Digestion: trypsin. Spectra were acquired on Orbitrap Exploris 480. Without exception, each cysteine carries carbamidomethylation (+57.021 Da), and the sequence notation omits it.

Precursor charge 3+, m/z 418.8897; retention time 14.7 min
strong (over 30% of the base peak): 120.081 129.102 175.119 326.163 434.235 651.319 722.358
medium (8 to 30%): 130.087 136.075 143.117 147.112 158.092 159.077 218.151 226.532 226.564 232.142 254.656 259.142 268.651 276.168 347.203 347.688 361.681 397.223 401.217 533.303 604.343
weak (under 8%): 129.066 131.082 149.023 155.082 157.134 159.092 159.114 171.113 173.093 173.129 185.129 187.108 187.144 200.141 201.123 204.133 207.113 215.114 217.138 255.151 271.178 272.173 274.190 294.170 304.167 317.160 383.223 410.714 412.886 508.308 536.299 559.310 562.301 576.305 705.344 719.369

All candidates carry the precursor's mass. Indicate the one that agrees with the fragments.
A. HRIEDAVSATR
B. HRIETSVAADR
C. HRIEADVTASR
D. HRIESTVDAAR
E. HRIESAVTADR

It is A, HRIEDAVSATR.

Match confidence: 99%
Matched peaks: 175.119 = y1 +R, 276.168 = y2 +T, 347.203 = y3 +A, 434.235 = y4 +S, 533.303 = y5 +V, 604.343 = y6 +A, 719.369 = y7 +D, 559.310 = y10^2 +RIE, 294.170 = b2 +HR, 204.133 = b3^2 +I, 536.299 = b4 +E, 268.651 = b4^2, 651.319 = b5 +D, 326.163 = b5^2, 722.358 = b6 +A, 361.681 = b6^2, 158.092 = y1-NH3, 259.142 = y2-NH3, 317.160 = b5-H2O^2, 705.344 = b6-NH3, 412.886 = precursor-H2O^3, 131.082 = internal SA-CO, 143.117 = internal AV-CO, 155.082 = internal AT-H2O, 159.077 = internal SA, 159.114 = internal VS-CO, 171.113 = internal AV, 173.093 = internal AT, 187.108 = internal VS